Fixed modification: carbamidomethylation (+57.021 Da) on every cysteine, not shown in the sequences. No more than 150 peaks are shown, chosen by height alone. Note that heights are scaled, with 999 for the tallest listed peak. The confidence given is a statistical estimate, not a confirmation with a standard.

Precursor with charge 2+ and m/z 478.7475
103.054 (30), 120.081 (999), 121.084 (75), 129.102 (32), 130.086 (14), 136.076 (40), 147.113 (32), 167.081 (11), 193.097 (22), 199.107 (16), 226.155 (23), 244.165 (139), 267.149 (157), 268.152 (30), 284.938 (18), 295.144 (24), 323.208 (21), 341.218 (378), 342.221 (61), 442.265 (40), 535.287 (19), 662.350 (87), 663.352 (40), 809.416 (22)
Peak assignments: y1 +K at 147.11, y2 +P at 244.17, y3 +P at 341.22, y4 +T at 442.27, y6 +GY at 662.35, y7 +F at 809.42, b2 +FF at 295.14, y1-H2O at 129.10, y1-NH3 at 130.09, y2-H2O at 226.16, y3-H2O at 323.21, a2 at 267.15, internal TP at 199.11, immonium F at 120.08, immonium Y at 136.08, immonium F 13C at 121.08, a2 13C at 268.15, y3 13C at 342.22, y6 13C at 663.35
Candidate peptides:
1. FFGYTPPK [0.99]
PTMs: none
Chemical formula: C49H65N9O11
Precursor mass error: +0.1 ppm
Explained intensity: 96%
Bonds covered: 6 of 7
Protein match: Histidine-rich glycoprotein (Hrg, Q9ESB3)
Position in protein: 518-525
Measured neutral mass: 955.480 Da
Order taken from the database: G3-Y4

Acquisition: The biological material was derived from Mus musculus. Proteolysis was carried out with trypsin. Measurements were performed with Q Exactive as the instrument.